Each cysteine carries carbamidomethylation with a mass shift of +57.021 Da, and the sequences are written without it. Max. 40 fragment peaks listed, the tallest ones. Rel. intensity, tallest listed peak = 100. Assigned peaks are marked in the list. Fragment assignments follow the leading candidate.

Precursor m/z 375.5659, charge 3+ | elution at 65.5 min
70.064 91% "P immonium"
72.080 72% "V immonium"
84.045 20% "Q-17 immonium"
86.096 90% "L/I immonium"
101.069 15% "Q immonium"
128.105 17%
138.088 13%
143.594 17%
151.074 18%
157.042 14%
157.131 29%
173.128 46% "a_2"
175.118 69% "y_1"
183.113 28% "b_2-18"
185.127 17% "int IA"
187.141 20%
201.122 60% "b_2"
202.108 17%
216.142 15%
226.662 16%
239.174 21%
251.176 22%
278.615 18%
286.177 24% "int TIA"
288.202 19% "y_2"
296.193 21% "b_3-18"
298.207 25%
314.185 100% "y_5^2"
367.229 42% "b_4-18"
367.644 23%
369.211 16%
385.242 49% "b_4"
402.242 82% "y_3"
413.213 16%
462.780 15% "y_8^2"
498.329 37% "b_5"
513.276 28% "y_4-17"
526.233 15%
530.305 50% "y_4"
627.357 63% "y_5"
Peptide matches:
1) VTIALPQNLR: confident, 99%
Mods: none
Calculated monoisotopic mass: 1123.6713 Da
Share of listed intensity explained: 76%
Measured neutral mass: 1123.676 Da

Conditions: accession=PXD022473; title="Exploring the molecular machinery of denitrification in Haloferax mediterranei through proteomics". Sample from Haloferax mediterranei ATCC 33500. The sample: strain: R-4 (ATCC 33500); material: membrane fraction (detergent micelles); genotype: wild type; treatment: anaerobic with 50 mM nitrate (denitrifying); time: 6 days anaerobic incubation; medium: 20% salt water with 0.5% yeast extract; extract: Triton X-100 solubilised membrane proteins; method: reversed-phase peptide LC, positive ESI QTOF, Auto MS/MS. Digest: trypsin. The method of fragmentation was CID.